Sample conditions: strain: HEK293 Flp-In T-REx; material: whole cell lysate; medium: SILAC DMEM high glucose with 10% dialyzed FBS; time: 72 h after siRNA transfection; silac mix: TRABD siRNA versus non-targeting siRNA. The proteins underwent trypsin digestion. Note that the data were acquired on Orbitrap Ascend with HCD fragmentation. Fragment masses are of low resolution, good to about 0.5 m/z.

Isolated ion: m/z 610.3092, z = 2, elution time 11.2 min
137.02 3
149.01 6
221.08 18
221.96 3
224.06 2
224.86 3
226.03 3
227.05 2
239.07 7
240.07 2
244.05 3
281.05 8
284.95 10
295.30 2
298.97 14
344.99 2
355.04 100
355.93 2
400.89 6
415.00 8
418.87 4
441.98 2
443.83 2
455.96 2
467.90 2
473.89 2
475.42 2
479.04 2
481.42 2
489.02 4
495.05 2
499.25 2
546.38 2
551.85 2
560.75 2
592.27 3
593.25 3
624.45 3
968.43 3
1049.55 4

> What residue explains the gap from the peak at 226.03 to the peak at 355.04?
Gap 129.01: glutamate (E), residue mass 129.04.

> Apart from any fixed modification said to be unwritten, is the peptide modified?
Yes, namely a heavy SILAC label on K6 and a heavy SILAC label on K12.

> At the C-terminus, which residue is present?
Lysine, i.e. K.

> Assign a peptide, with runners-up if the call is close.
VADSSK[+8.0142]GPDEAK[+8.0142] (0.95)

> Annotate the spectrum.
y1-H2O+ 137.02
y2+ 226.03
b6++ 298.97
y3+ 355.04
y3+ isotope 355.93
y8-H2O++ 415.00
b5-H2O+ 441.98
y6+ 624.45
y10+ 1049.55

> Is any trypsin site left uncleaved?
It has none.